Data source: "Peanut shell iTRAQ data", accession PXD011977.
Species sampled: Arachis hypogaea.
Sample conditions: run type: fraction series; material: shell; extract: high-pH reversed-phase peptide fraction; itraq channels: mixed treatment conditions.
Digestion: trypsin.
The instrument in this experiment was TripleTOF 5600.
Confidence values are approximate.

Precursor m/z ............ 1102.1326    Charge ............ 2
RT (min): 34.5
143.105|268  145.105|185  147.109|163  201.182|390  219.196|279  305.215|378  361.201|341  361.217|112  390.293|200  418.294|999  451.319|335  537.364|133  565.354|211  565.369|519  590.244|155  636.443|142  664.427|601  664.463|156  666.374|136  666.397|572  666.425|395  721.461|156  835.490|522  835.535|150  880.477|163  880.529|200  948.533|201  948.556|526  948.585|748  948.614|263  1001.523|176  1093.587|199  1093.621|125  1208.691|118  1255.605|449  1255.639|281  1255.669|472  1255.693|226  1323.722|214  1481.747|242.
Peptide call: [iTRAQ8plex]-IFVGNLPYDVDSQK[iTRAQ8plex], very strong, 99%
Modified residues: an iTRAQ 8-plex tag on the N-terminus and an iTRAQ 8-plex tag on K14
Chemical formula: C87[13C]14H159N23[15N]2O29
Share of listed intensity explained: 49%
Bonds covered: 10 of 13
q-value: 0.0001
Precursor neutral mass: 2202.251 Da
Interpreted peaks:
a1 390.293
b1 418.294
y1 451.319
a2 537.364
b2 565.369
PYDVD internal 590.244
a3 636.443
b3 664.427
y3 666.397
b4 721.461
b5 835.490
b6 948.585
p-NH3 2+ 1093.587
b8 1208.691
y8 1255.639
b9 1323.722